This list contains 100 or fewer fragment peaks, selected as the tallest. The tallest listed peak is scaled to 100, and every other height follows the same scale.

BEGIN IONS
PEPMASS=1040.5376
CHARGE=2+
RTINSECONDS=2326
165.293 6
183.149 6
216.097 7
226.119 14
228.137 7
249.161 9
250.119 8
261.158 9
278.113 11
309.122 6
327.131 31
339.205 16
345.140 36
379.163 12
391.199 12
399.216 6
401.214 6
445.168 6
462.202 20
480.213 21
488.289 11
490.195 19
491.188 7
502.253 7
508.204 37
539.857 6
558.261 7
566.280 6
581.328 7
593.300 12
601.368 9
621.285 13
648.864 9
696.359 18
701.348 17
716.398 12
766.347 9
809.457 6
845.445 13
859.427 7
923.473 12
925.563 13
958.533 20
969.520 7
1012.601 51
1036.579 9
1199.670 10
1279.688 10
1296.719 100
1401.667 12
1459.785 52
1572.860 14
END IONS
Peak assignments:
| m/z | ion |
|---|---|
| 261.158 | y2 +NK |
| 488.289 | y4 +NI |
| 601.368 | y5 +I |
| 716.398 | y6 +D |
| 845.445 | y7 +E |
| 958.533 | y8 +I |
| 1199.670 | y10 +QI |
| 1296.719 | y11 +P |
| 648.864 | y11(2+) |
| 1459.785 | y12 +Y |
| 1572.860 | y13 +I |
| 345.140 | b3 +ETN |
| 508.204 | b4 +Y |
| 621.285 | b5 +I |
| 1279.688 | y11-NH3 |
| 327.131 | b3-H2O |
| 490.195 | b4-H2O |
| 766.347 | b6-H2O |
| 480.213 | a4 |
| 593.300 | a5 |
| 216.097 | int. TN |
| 226.119 | int. PQ |
| 228.137 | int. IN |
| 250.119 | int. NY-CO |
| 278.113 | int. NY |
| 339.205 | int. PQI |
| 379.163 | int. TNY |
| 391.199 | int. NYI |
| 581.328 | int. PQIIE |
| 696.359 | int. PQIIED |
Best match: ETNYIYPQIIEDININK
Conf.: firm
Also possible: none
Matched intensity: 70%; Bond coverage: 11 of 16; Order taken from the database: E1-N3, Q8-I9, N14-I15, N16-K17

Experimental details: Proteolysis: trypsin. MS/MS fragmentation: HCD.